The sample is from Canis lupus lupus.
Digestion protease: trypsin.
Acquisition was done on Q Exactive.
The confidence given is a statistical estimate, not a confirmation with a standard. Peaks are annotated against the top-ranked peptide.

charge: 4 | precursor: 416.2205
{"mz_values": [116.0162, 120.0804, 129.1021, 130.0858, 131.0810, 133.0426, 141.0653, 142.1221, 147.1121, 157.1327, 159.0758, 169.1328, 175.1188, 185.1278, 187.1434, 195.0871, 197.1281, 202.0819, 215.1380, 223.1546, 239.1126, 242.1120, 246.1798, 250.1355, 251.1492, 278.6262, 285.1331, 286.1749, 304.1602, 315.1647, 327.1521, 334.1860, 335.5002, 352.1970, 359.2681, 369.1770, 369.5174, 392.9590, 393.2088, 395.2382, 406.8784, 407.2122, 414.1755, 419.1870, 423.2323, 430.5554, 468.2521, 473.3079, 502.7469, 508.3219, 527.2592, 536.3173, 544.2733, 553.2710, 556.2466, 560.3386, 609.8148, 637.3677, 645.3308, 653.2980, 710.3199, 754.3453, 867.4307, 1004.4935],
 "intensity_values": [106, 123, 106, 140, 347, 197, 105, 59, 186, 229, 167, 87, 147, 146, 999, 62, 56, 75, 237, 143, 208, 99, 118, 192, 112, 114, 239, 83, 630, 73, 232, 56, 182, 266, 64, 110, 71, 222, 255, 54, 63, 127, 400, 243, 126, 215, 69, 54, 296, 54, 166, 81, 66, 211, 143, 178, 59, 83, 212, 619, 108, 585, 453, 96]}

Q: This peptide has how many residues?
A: 15 residues.

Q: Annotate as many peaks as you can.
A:
internal TL-CO 187.1434
y2 304.1602
y5 653.2980
y6 754.3453
y7 867.4307
a2 131.0810
y8²⁺ 502.7469
internal LTH 352.1970
y3 419.1870
internal TL 215.1380
y5²⁺ 327.1521
internal LA-CO 157.1327
y11³⁺ 430.5554
y11²⁺ 645.3308
y9²⁺ 553.2710
internal TH 239.1126
y8³⁺ 335.5002
b2 159.0758
y1 175.1188
internal LA 185.1278
y4 556.2466
internal HI-CO 223.1546
internal ALTH 423.2323
y4²⁺ 278.6262
internal HI 251.1492
b2-H2O 141.0653
b3-H2O 242.1120
y8 1004.4935
internal TLA 286.1749
y12³⁺ 468.2521
y10³⁺ 406.8784
y10²⁺ 609.8148
internal LTH-H2O 334.1860
internal TL-H2O 197.1281

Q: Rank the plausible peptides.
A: GTTLALTHITPHDER 99%

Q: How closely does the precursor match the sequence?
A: The theoretical value, m/z 416.2206, yields a relative error of -0.2 ppm.

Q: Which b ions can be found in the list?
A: b2.

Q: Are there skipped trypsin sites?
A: The peptide contains none.